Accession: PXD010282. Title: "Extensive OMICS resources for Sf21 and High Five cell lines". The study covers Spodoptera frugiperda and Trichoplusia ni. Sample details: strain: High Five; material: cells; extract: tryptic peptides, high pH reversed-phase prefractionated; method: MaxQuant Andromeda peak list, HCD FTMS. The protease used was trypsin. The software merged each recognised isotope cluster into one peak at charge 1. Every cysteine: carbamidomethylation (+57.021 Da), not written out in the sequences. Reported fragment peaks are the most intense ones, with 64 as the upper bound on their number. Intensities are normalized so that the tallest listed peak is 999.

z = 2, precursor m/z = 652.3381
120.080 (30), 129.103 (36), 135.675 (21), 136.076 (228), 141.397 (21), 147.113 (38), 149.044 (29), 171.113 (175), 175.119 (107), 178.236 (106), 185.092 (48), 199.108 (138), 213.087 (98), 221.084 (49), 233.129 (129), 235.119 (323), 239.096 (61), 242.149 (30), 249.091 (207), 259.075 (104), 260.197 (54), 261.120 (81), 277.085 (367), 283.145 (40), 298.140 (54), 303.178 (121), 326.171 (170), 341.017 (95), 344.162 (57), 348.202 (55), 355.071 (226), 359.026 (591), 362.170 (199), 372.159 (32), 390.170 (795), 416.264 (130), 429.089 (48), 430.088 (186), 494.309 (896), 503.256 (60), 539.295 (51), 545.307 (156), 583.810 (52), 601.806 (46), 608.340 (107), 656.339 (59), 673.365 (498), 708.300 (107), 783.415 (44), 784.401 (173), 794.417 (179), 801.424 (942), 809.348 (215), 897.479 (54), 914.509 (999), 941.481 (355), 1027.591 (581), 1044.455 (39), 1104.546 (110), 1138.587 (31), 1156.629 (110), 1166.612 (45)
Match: M[Oxidation]ELLQQEIQR - high
PTMs: oxidation on M1
Calculated monoisotopic mass: 1302.6602 Da
Precursor error: +1.1 ppm
Bonds covered: 9 of 9
Protein: Transport and Golgi organization protein 1 isoform X1 (LOC113497733, A0A7E5VY16)
Position in protein: 963-972
Species: Trichoplusia ni
Assigned peaks: 175.12 = y1; 303.18 = y2; 416.26 = y3; 545.31 = y4; 673.37 = y5; 801.42 = y6; 914.51 = y7; 1027.59 = y8; 1156.63 = y9; 277.09 = b2; 390.17 = b3; 503.26 = b4; 656.34 = y5-NH3; 783.42 = y6-H2O; 784.40 = y6-NH3; 897.48 = y7-NH3; 213.09 = b2-CH4SO; 259.08 = b2-H2O; 326.17 = b3-CH4SO; 372.16 = b3-H2O; 249.09 = a2; 242.15 = internal LQ